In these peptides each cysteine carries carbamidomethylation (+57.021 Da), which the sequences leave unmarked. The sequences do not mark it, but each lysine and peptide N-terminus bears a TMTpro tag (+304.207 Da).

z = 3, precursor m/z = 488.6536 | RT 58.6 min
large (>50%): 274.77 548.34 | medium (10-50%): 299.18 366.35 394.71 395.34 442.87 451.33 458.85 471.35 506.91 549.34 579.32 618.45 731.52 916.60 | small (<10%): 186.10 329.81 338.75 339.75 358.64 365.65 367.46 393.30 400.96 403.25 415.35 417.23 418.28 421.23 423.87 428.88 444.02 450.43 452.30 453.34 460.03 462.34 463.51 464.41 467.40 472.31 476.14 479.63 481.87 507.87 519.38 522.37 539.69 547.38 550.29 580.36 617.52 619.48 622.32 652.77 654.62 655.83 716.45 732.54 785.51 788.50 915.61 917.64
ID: IASGVIAPK - 0.95
Formula: C55[13C]14H120N12[15N]4O17 | Precursor mass error: +1.4 ppm | Matched intensity: 44% | Bond coverage: 2 of 8 | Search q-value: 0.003 | Protein: Transmembrane protease serine 11A (TMPRSS11A, Q6ZMR5) | Taxon: Homo sapiens | Measured neutral mass: 1462.939 Da
Fragment matches: {"y2(2+)": 274.77, "y1": 451.33, "y1 isotope": 452.30, "b7(2+)": 458.85, "b2-H2O": 471.35, "b2-H2O isotope": 472.31, "y2": 548.34, "y2 isotope": 549.34, "b7": 916.60, "b7 isotope": 917.64}

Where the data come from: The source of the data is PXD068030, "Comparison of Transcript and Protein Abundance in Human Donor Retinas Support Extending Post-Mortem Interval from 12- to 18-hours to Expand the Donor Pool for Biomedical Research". The analysed material came from Homo sapiens. Sample details: material: retina (macular punch inferior to fovea); mixed in multiplex: post-mortem interval 12 h and 18 h, 7 donors; fraction: high pH fraction 34% acetonitrile. enzyme=trypsin. The instrument in this experiment was Orbitrap Eclipse; ions were fragmented by CID. Fragment masses are of low resolution, good to about 0.5 m/z.